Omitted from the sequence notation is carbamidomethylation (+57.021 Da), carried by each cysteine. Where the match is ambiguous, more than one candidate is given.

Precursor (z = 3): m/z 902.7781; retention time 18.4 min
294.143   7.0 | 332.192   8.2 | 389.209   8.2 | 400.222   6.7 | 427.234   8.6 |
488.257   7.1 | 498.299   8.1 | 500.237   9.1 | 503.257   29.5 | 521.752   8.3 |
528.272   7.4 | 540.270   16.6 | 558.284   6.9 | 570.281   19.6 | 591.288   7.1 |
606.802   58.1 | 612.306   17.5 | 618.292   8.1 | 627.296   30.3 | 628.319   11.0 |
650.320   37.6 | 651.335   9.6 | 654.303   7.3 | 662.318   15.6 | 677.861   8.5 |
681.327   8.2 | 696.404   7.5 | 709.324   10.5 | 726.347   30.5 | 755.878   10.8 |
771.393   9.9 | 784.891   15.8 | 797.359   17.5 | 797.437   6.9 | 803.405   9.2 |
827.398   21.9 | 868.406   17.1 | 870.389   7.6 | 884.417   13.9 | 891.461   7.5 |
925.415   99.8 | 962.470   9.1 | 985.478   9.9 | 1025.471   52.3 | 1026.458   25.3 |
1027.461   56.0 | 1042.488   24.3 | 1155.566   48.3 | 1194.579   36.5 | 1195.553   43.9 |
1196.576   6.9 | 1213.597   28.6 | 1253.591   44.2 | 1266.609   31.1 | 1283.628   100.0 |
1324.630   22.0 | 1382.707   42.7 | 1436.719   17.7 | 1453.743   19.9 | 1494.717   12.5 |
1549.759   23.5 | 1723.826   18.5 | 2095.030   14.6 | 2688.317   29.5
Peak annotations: [(332.19, "y3+"), (389.21, "y4+"), (503.26, "y6+"), (650.32, "y7+"), (797.36, "y8+"), (868.41, "y9+"), (925.42, "y10+"), (1026.46, "y11+"), (570.28, "y12++"), (1196.58, "y13+"), (1253.59, "y14+"), (627.30, "y14++"), (1324.63, "y15+"), (1494.72, "y17+"), (2095.03, "y24+"), (427.23, "b4+"), (612.31, "b6+"), (726.35, "b7+"), (827.40, "b8+"), (884.42, "b9+"), (985.48, "b10+"), (1042.49, "b11+"), (1155.57, "b12+"), (1283.63, "b14+"), (1382.71, "b15+"), (1453.74, "b16+"), (962.47, "y11-CH4SO+"), (618.29, "y14-H2O++"), (654.30, "y15-NH3++"), (709.32, "b7-NH3+"), (1025.47, "b11-NH3+"), (1194.58, "b13-H2O+"), (1195.55, "b13-NH3+"), (1266.61, "b14-NH3+"), (1436.72, "b16-NH3+"), (1549.76, "b18-H2O+")]
Sequence: IQANNANTGTGIGAVAGGLTGAM[+15.9949]FGGGNAK 99%
Elemental formula: C112H184N36O40S | Share of listed intensity explained: 71% | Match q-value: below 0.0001 | Observed mass: 2705.312 Da | Order taken from the database: I1-N4, N5-A6, N28-K30

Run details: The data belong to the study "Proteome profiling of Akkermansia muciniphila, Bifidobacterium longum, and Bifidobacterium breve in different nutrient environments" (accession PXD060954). The sample originates from Akkermansia muciniphila ATCC BAA-835. Digestion protease: trypsin. Measurements were performed with timsTOF Pro as the instrument.